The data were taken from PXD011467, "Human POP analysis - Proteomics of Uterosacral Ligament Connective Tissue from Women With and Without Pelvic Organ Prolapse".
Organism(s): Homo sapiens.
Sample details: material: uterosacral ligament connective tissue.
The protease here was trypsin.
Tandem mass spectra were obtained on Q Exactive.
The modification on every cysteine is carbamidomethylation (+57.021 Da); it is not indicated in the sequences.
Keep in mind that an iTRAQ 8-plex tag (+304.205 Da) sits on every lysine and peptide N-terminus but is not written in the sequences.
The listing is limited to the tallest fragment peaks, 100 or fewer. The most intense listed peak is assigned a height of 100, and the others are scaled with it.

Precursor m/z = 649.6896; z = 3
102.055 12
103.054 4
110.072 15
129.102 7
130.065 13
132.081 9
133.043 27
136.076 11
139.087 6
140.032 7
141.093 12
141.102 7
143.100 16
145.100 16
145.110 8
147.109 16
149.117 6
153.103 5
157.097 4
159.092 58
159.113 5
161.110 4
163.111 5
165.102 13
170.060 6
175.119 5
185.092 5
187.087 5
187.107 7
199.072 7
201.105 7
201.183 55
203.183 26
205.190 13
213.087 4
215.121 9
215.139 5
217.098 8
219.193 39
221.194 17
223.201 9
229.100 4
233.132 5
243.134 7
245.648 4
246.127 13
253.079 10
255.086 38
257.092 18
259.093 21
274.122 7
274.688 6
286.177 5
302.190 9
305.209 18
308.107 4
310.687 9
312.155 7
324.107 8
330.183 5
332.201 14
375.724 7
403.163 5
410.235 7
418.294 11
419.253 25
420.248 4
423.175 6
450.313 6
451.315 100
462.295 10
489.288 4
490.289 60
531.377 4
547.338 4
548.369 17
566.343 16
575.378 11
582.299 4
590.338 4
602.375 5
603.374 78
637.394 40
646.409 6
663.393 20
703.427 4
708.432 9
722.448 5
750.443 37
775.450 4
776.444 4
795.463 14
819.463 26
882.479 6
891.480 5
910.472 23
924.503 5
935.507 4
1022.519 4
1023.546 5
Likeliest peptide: NALFCLESAWK
Estimated probability: 0.99
Modified residues: only the fixed ones | Chemical formula: C75[13C]14H139N21[15N]2O23S | Monoisotopic mass: 1946.0545 Da | Precursor mass error: -3.9 ppm | Bonds covered: 10 of 10 | Source protein: Alpha-2-macroglobulin (A2M, P01023) | Protein positions: 1123-1133 | Species: Homo sapiens
Annotation:
immonium E 102.055
immonium C(cam) 133.043
immonium W 159.092
intact tag 305.209
y2-17^2 310.687
internal-CLE 403.163
b1 419.253
y1 451.315
a2 462.295
b2 490.289
a3 575.378
b3 603.374
y2 637.394
y3 708.432
a4 722.448
b4 750.443
y4 795.463
a5 882.479
b5 910.472
y5 924.503
b6 1023.546